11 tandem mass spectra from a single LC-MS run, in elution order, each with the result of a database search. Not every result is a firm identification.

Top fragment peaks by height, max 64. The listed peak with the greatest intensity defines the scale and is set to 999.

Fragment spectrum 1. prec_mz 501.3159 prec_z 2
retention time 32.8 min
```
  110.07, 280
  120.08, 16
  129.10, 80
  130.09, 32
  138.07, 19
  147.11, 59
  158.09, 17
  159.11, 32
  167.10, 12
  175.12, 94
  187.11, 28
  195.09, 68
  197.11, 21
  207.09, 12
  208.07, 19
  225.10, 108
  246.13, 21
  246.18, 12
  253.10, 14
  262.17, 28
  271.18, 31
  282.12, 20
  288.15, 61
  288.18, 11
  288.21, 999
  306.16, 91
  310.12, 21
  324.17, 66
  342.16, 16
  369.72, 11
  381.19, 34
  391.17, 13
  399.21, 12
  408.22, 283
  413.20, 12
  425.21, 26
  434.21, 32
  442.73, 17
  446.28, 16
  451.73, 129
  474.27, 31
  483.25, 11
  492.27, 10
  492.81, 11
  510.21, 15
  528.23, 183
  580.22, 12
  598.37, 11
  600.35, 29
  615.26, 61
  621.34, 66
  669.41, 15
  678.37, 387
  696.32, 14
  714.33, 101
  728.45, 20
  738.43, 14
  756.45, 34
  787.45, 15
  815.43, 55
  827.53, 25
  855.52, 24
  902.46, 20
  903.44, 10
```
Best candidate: RLTLNASVK - good, 90%
Formula: C43H80N14O13; Calculated monoisotopic mass: 1000.6029 Da; Bonds covered: 4 of 8
Fragment annotation: 129.10 is y1-H2O, 130.09 is y1-NH3, 147.11 is y1, 246.18 is y2, 369.72 is b7-H2O 2+, 598.37 is b5, 669.41 is b6, 728.45 is a7, 738.43 is b7-H2O, 756.45 is b7, 827.53 is y8-H2O, 855.52 is b8
Another precursor seems to contribute: VSHGFADIR (2+), giving 175.12 is y1, 187.11 is b2, 288.21 is y2, 324.17 is b3, 381.19 is b4, 474.27 is y4, 621.34 is y5, 678.37 is y6, 714.33 is b7, 815.43 is y7, 902.46 is y8

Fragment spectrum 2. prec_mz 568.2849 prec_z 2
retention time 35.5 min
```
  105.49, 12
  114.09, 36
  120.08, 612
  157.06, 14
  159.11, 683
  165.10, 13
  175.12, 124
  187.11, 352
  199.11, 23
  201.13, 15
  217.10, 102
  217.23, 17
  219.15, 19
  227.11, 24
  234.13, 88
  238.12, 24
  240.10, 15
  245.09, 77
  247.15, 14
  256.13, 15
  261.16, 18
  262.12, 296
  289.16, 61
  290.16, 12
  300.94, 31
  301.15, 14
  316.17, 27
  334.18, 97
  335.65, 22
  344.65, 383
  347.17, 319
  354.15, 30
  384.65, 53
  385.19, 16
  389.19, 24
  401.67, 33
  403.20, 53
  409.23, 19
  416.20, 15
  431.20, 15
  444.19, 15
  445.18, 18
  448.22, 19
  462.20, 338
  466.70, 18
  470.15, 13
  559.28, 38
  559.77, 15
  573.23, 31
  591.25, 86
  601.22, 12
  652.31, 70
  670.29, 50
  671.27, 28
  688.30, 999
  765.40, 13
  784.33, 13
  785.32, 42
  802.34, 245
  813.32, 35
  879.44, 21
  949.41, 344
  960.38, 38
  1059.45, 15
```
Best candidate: QQNIGADFSR - firm, 99%
Formula: C47H74N16O17; Calculated monoisotopic mass: 1134.5418 Da; Bonds covered: 5 of 9
Fragment annotation: 120.08 is imm(F), 175.12 is y1, 240.10 is b2-NH3, 354.15 is b3-NH3, 409.23 is y3, 559.28 is precursor-H2O 2+, 559.77 is precursor-NH3 2+, 652.31 is y6, 765.40 is y7, 879.44 is y8

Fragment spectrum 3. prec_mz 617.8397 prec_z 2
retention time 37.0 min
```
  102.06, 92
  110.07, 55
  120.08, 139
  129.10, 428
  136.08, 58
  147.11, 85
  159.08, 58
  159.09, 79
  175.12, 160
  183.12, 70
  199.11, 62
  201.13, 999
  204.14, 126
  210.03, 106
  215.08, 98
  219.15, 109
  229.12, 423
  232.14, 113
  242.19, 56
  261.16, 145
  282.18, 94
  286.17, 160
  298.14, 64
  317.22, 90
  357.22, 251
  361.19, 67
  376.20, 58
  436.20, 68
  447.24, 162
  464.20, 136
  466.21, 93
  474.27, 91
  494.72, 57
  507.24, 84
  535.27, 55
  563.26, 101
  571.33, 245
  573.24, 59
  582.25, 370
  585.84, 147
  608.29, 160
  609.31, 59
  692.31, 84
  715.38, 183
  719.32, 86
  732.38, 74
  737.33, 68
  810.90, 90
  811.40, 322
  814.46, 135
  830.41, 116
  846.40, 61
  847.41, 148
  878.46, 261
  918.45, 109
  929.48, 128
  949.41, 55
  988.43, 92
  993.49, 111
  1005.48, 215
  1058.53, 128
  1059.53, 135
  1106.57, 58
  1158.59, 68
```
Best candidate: KLDPTMVGM[Oxidation]VK - tentative, 55%; or KLDPTM[Oxidation]VGMVK - speculative, 35%
These differ only in where the modification sits.
From protein: DEAD-box ATP-dependent RNA helicase CshB (cshB, A0AB35FYJ9); Organism: Leuconostoc gelidum
Fragment annotation (best match): 129.10 is y1-H2O, 147.11 is y1, 242.19 is b2, 357.22 is b3, 376.20 is y3-NH3, 585.84 is precursor-CH4SO 2+, 814.46 is y8-CH4SO, 878.46 is y8, 993.49 is y9, 1106.57 is y10
Another precursor seems to contribute: VEPNDHVEVDGSPIEGR (3+), giving 175.12 is y1, 229.12 is b2, 232.14 is y2, 361.19 is y3, 474.27 is y4, 571.33 is y5, 692.31 is b6, 715.38 is y7, 830.41 is y8, 929.48 is y9, 1058.53 is y10

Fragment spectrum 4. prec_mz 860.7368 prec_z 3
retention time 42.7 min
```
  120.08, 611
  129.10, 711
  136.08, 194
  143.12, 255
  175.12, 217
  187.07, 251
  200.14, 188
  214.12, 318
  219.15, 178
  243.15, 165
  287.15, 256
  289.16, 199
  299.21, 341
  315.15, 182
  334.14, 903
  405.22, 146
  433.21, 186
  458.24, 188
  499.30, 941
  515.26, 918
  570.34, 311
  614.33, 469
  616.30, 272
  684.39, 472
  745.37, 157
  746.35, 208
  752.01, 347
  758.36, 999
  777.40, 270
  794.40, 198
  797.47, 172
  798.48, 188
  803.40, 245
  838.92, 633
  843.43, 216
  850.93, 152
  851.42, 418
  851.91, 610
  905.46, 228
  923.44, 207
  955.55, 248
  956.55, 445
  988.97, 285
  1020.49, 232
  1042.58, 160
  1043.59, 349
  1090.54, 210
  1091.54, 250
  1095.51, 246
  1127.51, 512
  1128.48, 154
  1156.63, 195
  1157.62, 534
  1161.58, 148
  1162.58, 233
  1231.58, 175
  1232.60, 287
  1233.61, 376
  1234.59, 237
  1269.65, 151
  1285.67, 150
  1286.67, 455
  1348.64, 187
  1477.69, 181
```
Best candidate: GVGIPNAEEHINDYPHQWSGGM[Oxidation]R - tentative, 60%; or something unlisted - tentative, 40%
Fragment annotation: 129.10 is a2, 136.08 is imm(Y), 175.12 is y1, 214.12 is b3, 616.30 is b12 2+, 746.35 is b14-H2O 2+, 1020.49 is b18-H2O 2+, 1127.51 is y19 2+

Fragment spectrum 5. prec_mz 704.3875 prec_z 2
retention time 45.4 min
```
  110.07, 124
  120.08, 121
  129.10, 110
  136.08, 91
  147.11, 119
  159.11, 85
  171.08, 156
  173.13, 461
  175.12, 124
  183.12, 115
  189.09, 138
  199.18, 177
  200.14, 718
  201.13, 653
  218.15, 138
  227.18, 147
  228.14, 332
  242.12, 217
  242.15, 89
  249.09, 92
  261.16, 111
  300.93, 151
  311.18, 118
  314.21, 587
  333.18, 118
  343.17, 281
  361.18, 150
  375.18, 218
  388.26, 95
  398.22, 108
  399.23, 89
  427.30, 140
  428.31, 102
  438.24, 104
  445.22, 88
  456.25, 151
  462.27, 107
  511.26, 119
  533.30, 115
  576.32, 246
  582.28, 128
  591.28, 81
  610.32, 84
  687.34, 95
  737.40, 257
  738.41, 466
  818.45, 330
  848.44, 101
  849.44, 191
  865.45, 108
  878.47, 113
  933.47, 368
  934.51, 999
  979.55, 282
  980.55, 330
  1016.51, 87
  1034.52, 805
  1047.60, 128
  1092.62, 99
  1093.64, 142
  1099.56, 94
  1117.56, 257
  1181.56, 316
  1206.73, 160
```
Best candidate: TSATLPINVSYNK - firm, 99%
Formula: C62H102N16O21; Calculated monoisotopic mass: 1406.7405 Da; Bonds covered: 6 of 12
Fragment annotation: 129.10 is y1-H2O, 136.08 is imm(Y), 147.11 is y1, 171.08 is b2-H2O, 189.09 is b2, 242.12 is b3-H2O, 261.16 is y2, 333.18 is a4, 343.17 is b4-H2O, 361.18 is b4, 456.25 is b5-H2O, 511.26 is y4, 934.51 is y8, 1047.60 is y9
Another precursor seems to contribute: NLM[Oxidation]TDLENSSLR (2+), giving 175.12 is y1, 228.14 is b2, 375.18 is b3, 462.27 is y4, 576.32 is y5, 818.45 is y7, 933.47 is y8, 1034.52 is y9, 1181.56 is y10

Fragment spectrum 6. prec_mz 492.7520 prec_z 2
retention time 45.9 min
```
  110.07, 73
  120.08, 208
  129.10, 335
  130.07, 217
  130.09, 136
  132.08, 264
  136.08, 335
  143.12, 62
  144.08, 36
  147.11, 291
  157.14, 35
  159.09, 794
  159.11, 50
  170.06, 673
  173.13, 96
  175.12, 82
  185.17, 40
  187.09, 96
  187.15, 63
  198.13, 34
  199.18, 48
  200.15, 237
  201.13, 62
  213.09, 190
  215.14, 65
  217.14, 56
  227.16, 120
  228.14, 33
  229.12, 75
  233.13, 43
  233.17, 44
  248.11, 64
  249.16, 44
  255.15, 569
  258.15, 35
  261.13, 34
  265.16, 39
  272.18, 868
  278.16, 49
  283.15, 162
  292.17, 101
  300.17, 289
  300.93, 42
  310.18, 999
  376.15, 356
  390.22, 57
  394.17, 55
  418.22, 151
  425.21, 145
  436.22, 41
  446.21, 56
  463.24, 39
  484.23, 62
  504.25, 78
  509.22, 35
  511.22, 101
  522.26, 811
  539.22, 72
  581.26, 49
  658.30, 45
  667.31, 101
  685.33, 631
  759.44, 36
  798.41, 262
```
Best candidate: WLYPDYK - firm, 99%
Formula: C50H65N9O12; Calculated monoisotopic mass: 983.4753 Da; Bonds covered: 6 of 6
Fragment annotation: 129.10 is y1-H2O, 130.09 is y1-NH3, 136.08 is imm(Y), 147.11 is y1, 159.09 is imm(W), 213.09 is int PD, 233.13 is int YP-CO, 261.13 is int YP, 272.18 is a2, 292.17 is y2-H2O, 300.17 is b2, 310.18 is y2, 376.15 is int YPD, 425.21 is y3, 463.24 is b3, 484.23 is precursor-NH3 2+, 504.25 is y4-H2O, 522.26 is y4, 539.22 is int YPDY, 667.31 is y5-H2O, 685.33 is y5, 798.41 is y6

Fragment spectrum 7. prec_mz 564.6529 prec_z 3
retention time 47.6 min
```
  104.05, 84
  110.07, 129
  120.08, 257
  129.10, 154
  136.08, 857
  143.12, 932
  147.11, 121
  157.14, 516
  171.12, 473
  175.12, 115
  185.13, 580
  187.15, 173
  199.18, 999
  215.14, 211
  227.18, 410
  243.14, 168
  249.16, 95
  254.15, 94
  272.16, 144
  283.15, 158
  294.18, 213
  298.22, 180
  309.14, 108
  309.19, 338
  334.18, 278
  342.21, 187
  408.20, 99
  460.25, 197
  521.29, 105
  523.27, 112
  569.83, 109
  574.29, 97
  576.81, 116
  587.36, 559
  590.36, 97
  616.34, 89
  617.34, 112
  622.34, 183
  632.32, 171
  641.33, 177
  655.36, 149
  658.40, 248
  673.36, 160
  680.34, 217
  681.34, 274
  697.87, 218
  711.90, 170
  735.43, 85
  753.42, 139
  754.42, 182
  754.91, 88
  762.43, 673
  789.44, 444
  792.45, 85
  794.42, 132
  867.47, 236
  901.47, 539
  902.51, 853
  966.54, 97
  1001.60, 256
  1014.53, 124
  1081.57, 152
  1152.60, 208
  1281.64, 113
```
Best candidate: LALLEADVNYDTVKK - firm, 99%
Formula: C76H126N18O25; Calculated monoisotopic mass: 1690.9142 Da; Bonds covered: 10 of 14
Fragment annotation: 129.10 is y1-H2O, 136.08 is imm(Y), 147.11 is y1, 157.14 is a2, 185.13 is b2, 298.22 is b3, 576.81 is y10 2+, 590.36 is y5, 632.32 is y11-H2O 2+, 641.33 is y11 2+, 697.87 is y12 2+, 753.42 is y6, 754.42 is y13 2+, 867.47 is y7, 966.54 is y8, 1081.57 is y9, 1152.60 is y10, 1281.64 is y11
Another precursor seems to contribute: AVTLGNHVIMAPTTLR (3+), giving 171.12 is b2, 175.12 is y1, 272.16 is b3, 587.36 is y5, 658.40 is y6, 789.44 is y7, 792.45 is b8, 1001.60 is y9

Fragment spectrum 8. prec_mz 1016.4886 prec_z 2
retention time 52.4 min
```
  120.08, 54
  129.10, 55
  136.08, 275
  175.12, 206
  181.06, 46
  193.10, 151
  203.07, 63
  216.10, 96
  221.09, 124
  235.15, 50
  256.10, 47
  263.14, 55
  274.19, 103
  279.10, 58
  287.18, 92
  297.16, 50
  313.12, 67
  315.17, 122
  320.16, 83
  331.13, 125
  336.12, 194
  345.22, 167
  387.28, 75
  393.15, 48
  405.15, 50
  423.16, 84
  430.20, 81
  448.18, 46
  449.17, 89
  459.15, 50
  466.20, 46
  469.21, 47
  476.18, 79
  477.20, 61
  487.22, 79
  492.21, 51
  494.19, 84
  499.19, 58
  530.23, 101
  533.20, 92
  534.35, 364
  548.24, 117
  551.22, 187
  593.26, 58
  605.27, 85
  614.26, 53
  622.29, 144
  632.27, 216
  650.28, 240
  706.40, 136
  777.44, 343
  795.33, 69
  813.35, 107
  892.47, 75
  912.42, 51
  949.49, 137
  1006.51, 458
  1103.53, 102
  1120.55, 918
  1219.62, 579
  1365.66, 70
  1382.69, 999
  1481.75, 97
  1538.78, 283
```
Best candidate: GYDSAGVYVNGGDAGDFLVR - firm, 99%
Formula: C89H130N24O31; Calculated monoisotopic mass: 2030.9334 Da; Bonds covered: 17 of 19
Fragment annotation: 120.08 is imm(F), 136.08 is imm(Y), 175.12 is y1, 193.10 is a2, 203.07 is int DS, 216.10 is int SAG, 221.09 is b2, 235.15 is int VY-CO, 263.14 is int VY, 274.19 is y2, 279.10 is int YD, 315.17 is int SAGV, 320.16 is int GVY, 331.13 is int DSAG, 336.12 is b3, 387.28 is y3, 405.15 is b4-H2O, 423.16 is b4, 466.20 is a5, 476.18 is b5-H2O, 494.19 is b5, 533.20 is b6-H2O, 534.35 is y4, 551.22 is b6, 622.29 is a7, 632.27 is b7-H2O, 650.28 is b7, 706.40 is y6, 777.44 is y7, 795.33 is b8-H2O, 813.35 is b8, 892.47 is y8, 912.42 is b9, 949.49 is y9, 1006.51 is y10, 1103.53 is y11-NH3, 1120.55 is y11, 1219.62 is y12, 1365.66 is y13-NH3, 1382.69 is y13, 1481.75 is y14, 1538.78 is y15

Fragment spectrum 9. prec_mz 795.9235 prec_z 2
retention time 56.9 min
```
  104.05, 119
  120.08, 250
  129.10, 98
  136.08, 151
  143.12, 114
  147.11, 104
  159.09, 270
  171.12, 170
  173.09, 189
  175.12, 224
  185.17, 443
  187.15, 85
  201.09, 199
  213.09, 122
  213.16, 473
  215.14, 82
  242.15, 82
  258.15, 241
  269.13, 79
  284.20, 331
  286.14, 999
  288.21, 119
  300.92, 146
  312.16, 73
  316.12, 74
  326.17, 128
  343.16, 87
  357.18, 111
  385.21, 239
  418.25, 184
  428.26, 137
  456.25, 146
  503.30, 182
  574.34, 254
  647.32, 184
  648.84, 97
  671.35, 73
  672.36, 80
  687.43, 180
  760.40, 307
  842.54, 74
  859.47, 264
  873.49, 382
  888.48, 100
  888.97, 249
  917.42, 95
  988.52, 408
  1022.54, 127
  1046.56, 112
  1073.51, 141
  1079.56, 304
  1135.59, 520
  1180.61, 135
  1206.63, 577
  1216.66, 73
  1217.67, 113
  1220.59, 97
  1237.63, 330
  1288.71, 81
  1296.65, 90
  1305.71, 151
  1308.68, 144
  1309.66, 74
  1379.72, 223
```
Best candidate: DGIVAFDGEIASLQR - firm, 99%
Formula: C69H111N19O24; Calculated monoisotopic mass: 1589.8049 Da; Bonds covered: 9 of 14; From protein: Translation initiation factor IF-2 (infB, A0A9Q3SXT9); Organism: Leuconostoc gasicomitatum
Fragment annotation: 120.08 is imm(F), 175.12 is y1, 258.15 is a3, 286.14 is b3, 385.21 is b4, 428.26 is a5, 456.25 is b5, 503.30 is y4, 574.34 is y5, 687.43 is y6, 873.49 is y8, 988.52 is y9, 1135.59 is y10, 1206.63 is y11, 1305.71 is y12
Another precursor seems to contribute: IVAAGTGYVLNDGSVR (2+), giving 213.16 is b2, 284.20 is b3, 418.25 is y4, 647.32 is y6, 760.40 is y7, 859.47 is y8, 1022.54 is y9, 1079.56 is y10, 1180.61 is y11, 1237.63 is y12, 1308.68 is y13, 1379.72 is y14

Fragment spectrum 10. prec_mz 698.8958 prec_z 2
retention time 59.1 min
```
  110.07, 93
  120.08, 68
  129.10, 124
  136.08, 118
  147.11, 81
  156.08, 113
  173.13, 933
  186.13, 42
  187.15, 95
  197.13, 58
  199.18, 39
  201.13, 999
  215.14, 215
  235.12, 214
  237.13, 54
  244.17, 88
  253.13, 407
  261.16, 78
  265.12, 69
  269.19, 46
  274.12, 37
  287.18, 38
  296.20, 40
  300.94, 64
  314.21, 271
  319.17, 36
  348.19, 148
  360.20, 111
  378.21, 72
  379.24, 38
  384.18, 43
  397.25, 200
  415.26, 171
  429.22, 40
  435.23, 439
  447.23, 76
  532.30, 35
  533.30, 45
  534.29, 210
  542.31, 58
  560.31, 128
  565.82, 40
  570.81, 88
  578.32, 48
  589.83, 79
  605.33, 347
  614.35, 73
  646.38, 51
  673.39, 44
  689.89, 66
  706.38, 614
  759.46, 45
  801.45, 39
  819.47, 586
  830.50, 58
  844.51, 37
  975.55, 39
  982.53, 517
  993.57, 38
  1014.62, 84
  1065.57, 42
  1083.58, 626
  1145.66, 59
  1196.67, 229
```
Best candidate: SLLTYLTAVSSNK - firm, 99%
Formula: C62H105N15O21; Calculated monoisotopic mass: 1395.7609 Da; Bonds covered: 11 of 12
Fragment annotation: 129.10 is y1-H2O, 136.08 is imm(Y), 147.11 is y1, 173.13 is a2, 187.15 is int LT-CO, 197.13 is int LT-H2O, 201.13 is b2, 215.14 is int LT, 237.13 is int TY-CO, 261.16 is y2, 265.12 is int TY, 296.20 is b3-H2O, 314.21 is b3, 348.19 is y3, 360.20 is int LTY-H2O, 378.21 is int LTY, 397.25 is b4-H2O, 415.26 is b4, 435.23 is y4, 534.29 is y5, 560.31 is b5-H2O, 578.32 is b5, 589.83 is y11-H2O 2+, 605.33 is y6, 646.38 is y12-H2O 2+, 673.39 is b6-H2O, 689.89 is precursor-H2O 2+, 706.38 is y7, 801.45 is y8-H2O, 819.47 is y8, 982.53 is y9, 1065.57 is y10-H2O, 1083.58 is y10, 1196.67 is y11

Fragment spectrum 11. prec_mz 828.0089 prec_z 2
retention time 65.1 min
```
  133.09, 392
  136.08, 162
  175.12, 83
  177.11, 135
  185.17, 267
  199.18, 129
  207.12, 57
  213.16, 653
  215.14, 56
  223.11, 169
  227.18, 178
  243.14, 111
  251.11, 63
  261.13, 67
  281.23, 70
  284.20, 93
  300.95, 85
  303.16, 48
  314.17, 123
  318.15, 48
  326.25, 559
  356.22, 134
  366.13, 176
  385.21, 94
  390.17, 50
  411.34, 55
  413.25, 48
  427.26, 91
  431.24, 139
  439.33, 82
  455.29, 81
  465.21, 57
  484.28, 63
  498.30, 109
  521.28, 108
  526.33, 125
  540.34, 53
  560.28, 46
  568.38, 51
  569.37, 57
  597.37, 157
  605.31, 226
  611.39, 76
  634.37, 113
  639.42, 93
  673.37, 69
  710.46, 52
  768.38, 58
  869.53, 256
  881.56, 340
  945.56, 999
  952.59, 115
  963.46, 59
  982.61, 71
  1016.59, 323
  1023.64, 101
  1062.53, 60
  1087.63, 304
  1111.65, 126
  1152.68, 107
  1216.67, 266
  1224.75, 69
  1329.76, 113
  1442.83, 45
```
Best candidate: LVLLEAAPTILNM[Oxidation]LK - firm, 99%
Formula: C76H135N17O21S; Calculated monoisotopic mass: 1653.9739 Da; Bonds covered: 8 of 14
Fragment annotation: 185.17 is a2, 199.18 is int LL-CO, 213.16 is b2, 215.14 is int TI, 227.18 is int LL, 243.14 is int LE, 261.13 is int M[Oxidation]L, 314.17 is int LEA, 326.25 is b3, 356.22 is int LLE, 385.21 is int LEAA, 439.33 is b4, 455.29 is int VLLE, 521.28 is y4, 568.38 is b5, 634.37 is y5, 639.42 is b6, 710.46 is b7, 881.56 is y8-CH4SO, 945.56 is y8, 952.59 is y9-CH4SO, 1016.59 is y9, 1023.64 is y10-CH4SO, 1087.63 is y10, 1152.68 is y11-CH4SO, 1216.67 is y11, 1329.76 is y12

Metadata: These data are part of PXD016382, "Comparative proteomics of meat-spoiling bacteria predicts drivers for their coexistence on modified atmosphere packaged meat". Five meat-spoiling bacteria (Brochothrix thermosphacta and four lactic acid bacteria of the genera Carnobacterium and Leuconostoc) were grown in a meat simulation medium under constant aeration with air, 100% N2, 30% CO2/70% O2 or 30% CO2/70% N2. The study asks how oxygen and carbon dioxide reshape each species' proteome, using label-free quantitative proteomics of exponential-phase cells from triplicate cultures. Recorded for this sample: material: bacterial cells; medium: meat simulation medium; time: exponential growth phase. Protein cleavage by trypsin. Setup: Q Exactive HF-X, HCD.